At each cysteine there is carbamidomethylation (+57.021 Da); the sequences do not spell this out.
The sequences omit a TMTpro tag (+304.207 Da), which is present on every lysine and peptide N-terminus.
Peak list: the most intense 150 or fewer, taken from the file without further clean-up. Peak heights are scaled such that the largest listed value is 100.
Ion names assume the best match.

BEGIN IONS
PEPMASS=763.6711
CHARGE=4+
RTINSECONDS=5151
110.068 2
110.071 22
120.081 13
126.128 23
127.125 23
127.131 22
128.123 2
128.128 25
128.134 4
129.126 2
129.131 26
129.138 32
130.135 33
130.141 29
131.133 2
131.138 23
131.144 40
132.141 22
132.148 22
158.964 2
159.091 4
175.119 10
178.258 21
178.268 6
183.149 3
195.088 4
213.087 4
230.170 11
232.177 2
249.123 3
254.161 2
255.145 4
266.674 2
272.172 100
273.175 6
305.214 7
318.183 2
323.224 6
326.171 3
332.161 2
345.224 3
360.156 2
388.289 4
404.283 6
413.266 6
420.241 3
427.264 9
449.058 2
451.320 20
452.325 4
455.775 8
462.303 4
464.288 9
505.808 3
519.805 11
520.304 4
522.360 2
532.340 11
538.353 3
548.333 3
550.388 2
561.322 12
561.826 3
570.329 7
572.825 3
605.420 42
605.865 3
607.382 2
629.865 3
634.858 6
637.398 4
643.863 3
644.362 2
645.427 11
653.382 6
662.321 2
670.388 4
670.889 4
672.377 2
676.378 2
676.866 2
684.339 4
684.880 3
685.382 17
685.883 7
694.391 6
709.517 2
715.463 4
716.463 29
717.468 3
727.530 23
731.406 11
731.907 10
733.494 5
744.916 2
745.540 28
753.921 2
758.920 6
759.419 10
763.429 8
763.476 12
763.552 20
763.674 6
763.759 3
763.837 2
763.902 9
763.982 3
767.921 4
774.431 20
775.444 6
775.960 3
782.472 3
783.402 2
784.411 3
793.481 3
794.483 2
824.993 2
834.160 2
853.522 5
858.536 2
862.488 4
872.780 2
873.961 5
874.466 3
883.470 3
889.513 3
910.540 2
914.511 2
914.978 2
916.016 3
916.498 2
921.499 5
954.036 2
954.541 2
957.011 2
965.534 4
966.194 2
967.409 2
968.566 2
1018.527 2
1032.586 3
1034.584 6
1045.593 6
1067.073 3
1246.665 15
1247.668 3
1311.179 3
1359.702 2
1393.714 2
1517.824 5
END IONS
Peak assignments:
- y1, 175.119
- y2, 272.172
- y6, 1045.593
- y8++, 653.382
- y10, 1517.824
- y10++, 759.419
- y12++, 883.470
- y13++, 957.011
- b1, 404.283
- b2, 532.340
- b3, 645.427
- b4, 716.463
- b5, 853.522
- b5++, 427.264
- b6, 910.540
- b6++, 455.775
- b7++, 519.805
- b8++, 570.329
- b9++, 643.863
- b10++, 694.391
- b11++, 767.921
- b13++, 873.961
- y2-H2O, 254.161
- y2-NH3, 255.145
- b8-H2O++, 561.322
- b9-H2O++, 634.858
- b10-H2O++, 685.382
- b11-H2O++, 758.920
- b14-H2O++, 921.499
- precursor++++, 763.674
- internal HG, 195.088
- internal PD, 213.087
- internal TF, 249.123
- internal PDL, 326.171
- internal FPD, 360.156
- internal KD, 548.333
- internal PEKD, 774.431
- imm. H, 110.071
- imm. F, 120.081
- intact tag, 305.214
- tag reporter, 126.128
- tag reporter, 127.125
- tag reporter, 127.131
- tag reporter, 128.123
- tag reporter, 128.128
- tag reporter, 128.134
- tag reporter, 129.126
- tag reporter, 129.131
- tag reporter, 129.138
- tag reporter, 130.135
- tag reporter, 130.141
- tag reporter, 131.133
- tag reporter, 131.138
- tag reporter, 131.144
- tag reporter, 132.141
- tag reporter, 132.148
- y2 M+1, 273.175
- b7++ M+1, 520.304
- b8-H2O++ M+1, 561.826
- b9++ M+1, 644.362
- b10-H2O++ M+1, 685.883
- b4 M+1, 717.468
- b13++ M+1, 874.466
Candidate sequences:
1) VQLAHGQTFTFPDLFPEKDPR	near certain
Monoisotopic mass: 3050.6475 Da; Share of listed intensity explained: 63%; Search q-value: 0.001; Protein: Large ribosomal subunit protein uL23m (Mrpl23, O35972); Cleavage: one end was not made by the enzyme

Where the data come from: The biological source of the sample is Mus musculus. Conditions of this sample: material: heart. Proteins were cut into peptides with trypsin. Which instrument and fragmentation? Orbitrap Fusion Lumos and HCD.